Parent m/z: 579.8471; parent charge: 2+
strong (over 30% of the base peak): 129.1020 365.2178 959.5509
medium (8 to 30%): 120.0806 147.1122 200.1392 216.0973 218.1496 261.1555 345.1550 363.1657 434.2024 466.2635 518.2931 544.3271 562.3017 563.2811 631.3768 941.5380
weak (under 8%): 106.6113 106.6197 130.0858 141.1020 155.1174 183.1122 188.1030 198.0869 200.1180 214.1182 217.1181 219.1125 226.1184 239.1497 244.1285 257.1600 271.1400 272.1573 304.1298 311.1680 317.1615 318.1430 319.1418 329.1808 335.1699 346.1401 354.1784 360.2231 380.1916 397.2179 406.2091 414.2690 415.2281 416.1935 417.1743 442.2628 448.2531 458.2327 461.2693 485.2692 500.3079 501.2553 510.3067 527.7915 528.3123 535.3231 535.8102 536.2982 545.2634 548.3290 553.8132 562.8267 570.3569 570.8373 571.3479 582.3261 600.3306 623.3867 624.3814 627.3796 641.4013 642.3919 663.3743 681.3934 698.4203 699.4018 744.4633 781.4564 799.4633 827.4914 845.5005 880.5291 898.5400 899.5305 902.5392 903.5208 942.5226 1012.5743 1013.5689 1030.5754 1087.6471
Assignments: y1 = 147.1122, y2 = 261.1555, y3 = 360.2231, y4 = 461.2693, y5 = 518.2931, y6 = 631.3768, y7 = 744.4633, y8 = 845.5005, y9 = 902.5392, y10 = 959.5509, y11 = 1087.6471, y11²⁺ = 544.3271, b2 = 200.1392, b3 = 257.1600, b5 = 415.2281, b6 = 528.3123, b7 = 641.4013, b8 = 698.4203, b9 = 799.4633, b10 = 898.5400, b11 = 1012.5743, y1-H2O = 129.1020, y1-NH3 = 130.0858, y2-NH3 = 244.1285, y8-H2O = 827.4914, y10-H2O = 941.5380, y10-NH3 = 942.5226, y11-H2O²⁺ = 535.3231, y11-NH3²⁺ = 535.8102, b2-NH3 = 183.1122, b3-H2O = 239.1497, b5-H2O = 397.2179, b6-H2O = 510.3067, b7-H2O = 623.3867, b8-NH3 = 681.3934, b9-H2O = 781.4564, b10-H2O = 880.5291, parent-H2O²⁺ = 570.8373, GGT-H2O internal = 198.0869, VN internal = 214.1182, GGT internal = 216.0973, GGTI internal = 329.1808, b11 13C = 1013.5689
Candidate peptides:
* AKGGTILGTVNK 99%
Modifications: none
Calculated monoisotopic mass: 1157.6768 Da
Matched intensity: 62%
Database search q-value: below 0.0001
Protein match: ATP-dependent 6-phosphofructokinase (pfkA, B2UL30)
Position in protein: 65-76
Organism: Akkermansia muciniphila
Measured neutral mass: 1157.680 Da
Order not fixed by the main ion series: none

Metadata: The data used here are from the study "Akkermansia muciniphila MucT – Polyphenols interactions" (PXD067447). Sample source (organism): Akkermansia muciniphila ATCC BAA-835. Experimental condition: strain: MucT (ATCC BAA-835); material: cells; medium: basal medium; treatment: vehicle control; time: 21 h. Peptides were produced with trypsin as the protease. How were the spectra acquired? On Orbitrap Exploris 480, using HCD.